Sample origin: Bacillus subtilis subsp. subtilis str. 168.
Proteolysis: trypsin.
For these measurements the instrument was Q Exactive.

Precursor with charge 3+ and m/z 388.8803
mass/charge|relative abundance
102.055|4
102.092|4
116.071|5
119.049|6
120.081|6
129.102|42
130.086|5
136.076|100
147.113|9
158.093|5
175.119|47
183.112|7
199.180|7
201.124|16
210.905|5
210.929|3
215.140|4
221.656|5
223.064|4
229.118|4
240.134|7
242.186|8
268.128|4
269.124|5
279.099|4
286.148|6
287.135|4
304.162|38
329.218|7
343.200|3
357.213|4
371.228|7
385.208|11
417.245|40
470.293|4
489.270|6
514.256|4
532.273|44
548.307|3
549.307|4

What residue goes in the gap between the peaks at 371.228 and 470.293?
The gap equals 99.065 and corresponds to valine (V), which has a residue mass of 99.068.

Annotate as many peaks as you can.
102.055,E immonium
136.076,Y immonium
158.093,y1-NH3
175.119,y1
201.124,int EV-CO
229.118,int EV
242.186,b2
279.099,int YD
286.148,y2-H2O
287.135,y2-NH3
304.162,y2
357.213,int KEV
371.228,b3
417.245,y3
470.293,b4
514.256,y4-H2O
532.273,y4

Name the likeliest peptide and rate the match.
LKEVYDLER 98%

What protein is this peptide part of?
DNA mismatch repair protein MutS (mutS, P49849), residues 329 to 337.

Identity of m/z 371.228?
It is b3 at m/z 371.228: the first 3 residues (LKE), charge 1+.

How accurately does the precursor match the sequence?
Theoretical m/z = 388.8802, thus error = +0.4 ppm.